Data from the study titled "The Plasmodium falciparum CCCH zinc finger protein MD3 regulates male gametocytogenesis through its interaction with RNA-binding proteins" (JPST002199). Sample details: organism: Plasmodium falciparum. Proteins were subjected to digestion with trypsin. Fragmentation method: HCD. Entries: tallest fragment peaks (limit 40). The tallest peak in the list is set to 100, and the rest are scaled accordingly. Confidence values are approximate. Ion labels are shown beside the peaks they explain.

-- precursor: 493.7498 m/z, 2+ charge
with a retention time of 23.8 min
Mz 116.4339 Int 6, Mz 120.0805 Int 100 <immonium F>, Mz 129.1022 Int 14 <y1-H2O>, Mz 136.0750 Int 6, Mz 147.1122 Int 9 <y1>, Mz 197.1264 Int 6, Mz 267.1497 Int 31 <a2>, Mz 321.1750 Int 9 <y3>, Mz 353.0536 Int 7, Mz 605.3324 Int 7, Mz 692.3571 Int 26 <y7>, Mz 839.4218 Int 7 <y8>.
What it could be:
1) FFSGNISSK (99%)
Modifications: none; Formula: C45H67N11O14; Precursor error: -1.9 ppm; Share of listed intensity explained: 86%; Bond coverage: 4 of 8; Precursor neutral mass: 985.485 Da; Stretches of unproven order: S3-I6